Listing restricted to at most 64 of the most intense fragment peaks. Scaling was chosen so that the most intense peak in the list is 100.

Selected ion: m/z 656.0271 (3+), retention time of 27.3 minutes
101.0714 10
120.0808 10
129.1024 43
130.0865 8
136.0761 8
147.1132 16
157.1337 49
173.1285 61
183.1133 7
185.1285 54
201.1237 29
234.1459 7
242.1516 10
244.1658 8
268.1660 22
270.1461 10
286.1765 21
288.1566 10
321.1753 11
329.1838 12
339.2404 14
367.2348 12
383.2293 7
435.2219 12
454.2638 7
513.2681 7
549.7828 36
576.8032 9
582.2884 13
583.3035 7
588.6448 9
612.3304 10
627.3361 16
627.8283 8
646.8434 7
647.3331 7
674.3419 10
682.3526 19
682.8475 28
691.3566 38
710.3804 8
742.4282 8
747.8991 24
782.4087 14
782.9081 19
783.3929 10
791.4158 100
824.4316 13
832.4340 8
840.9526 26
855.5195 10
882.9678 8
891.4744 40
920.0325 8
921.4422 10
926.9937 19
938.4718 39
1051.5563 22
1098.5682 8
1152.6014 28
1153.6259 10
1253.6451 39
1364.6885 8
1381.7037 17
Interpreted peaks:
| m/z | ion |
|---|---|
| 147.11 | y1 |
| 234.15 | y2 |
| 321.18 | y3 |
| 435.22 | y4 |
| 582.29 | y5 |
| 710.38 | y6 |
| 824.43 | y7 |
| 938.47 | y8 |
| 1051.56 | y9 |
| 1152.60 | y10 |
| 576.80 | y10²⁺ |
| 1253.65 | y11 |
| 627.34 | y11²⁺ |
| 1381.70 | y12 |
| 691.36 | y12²⁺ |
| 747.90 | y13²⁺ |
| 791.42 | y14²⁺ |
| 840.95 | y15²⁺ |
| 891.47 | y16²⁺ |
| 926.99 | y17²⁺ |
| 185.13 | b2 |
| 286.18 | b3 |
| 129.10 | y1-H2O |
| 130.09 | y1-NH3 |
| 921.44 | y8-NH3 |
| 1364.69 | y12-NH3 |
| 682.35 | y12-H2O²⁺ |
| 682.85 | y12-NH3²⁺ |
| 782.41 | y14-H2O²⁺ |
| 782.91 | y14-NH3²⁺ |
| 832.43 | y15-NH3²⁺ |
| 882.97 | y16-NH3²⁺ |
| 268.17 | b3-H2O |
| 367.23 | b4-H2O |
| 454.26 | b5-H2O |
| 157.13 | a2 |
| 173.13 | TV-CO internal |
| 183.11 | TV-H2O internal |
| 201.12 | TV internal |
| 242.15 | IQ internal |
| 270.15 | TVS-H2O internal |
| 288.16 | TVS internal |
| 329.18 | SIQ internal |
| 101.07 | immonium Q |
| 120.08 | immonium F |
Interpretation: LATVSIQTTINNKFNSSK
Assignment confidence: very high
Lower-ranked matches: none found
Modifications: none | Formula: C85H144N24O29 | Monoisotopic mass: 1965.0531 Da | Cleavages seen: 17 of 17 | Protein match: Beta-galactosidase (Celly_0405, F0RIB4) | Position in protein: 195-212 | Organism: Cellulophaga lytica | Measured neutral mass: 1965.059 Da | Residues whose order the peaks leave open: none

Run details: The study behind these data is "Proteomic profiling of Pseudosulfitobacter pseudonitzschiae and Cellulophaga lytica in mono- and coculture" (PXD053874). Organisms in this study: Cellulophaga lytica and Pseudosulfitobacter pseudonitzschiae. Sample conditions: material: cells from agar colonies; medium: RMAR agar (1.2% agar). Digest: trypsin. The fragmentation method was HCD, and the measurements were made on Orbitrap Exploris 480.